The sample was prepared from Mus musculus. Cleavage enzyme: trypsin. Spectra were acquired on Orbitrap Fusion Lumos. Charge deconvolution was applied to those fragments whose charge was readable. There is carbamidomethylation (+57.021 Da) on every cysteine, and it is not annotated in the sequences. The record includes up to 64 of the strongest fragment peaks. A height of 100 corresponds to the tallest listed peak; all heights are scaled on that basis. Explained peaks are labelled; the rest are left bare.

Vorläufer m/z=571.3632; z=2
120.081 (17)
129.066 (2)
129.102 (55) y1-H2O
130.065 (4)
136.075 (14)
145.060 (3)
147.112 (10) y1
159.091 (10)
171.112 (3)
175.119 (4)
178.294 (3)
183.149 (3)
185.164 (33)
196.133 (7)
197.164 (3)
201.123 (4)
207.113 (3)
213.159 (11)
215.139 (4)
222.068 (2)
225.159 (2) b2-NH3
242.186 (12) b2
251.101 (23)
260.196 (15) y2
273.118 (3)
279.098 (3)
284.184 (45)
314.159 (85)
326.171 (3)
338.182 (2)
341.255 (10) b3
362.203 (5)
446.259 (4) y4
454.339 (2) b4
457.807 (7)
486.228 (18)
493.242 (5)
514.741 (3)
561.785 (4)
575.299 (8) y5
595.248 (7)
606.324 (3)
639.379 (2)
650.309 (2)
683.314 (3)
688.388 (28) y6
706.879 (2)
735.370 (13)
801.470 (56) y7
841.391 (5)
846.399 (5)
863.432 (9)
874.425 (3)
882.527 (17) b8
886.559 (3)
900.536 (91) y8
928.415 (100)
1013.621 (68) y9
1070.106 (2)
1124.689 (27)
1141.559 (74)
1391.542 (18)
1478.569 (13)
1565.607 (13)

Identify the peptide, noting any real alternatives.
KLVILEGELK
Conf.: 99%
Alternative assignments: n/a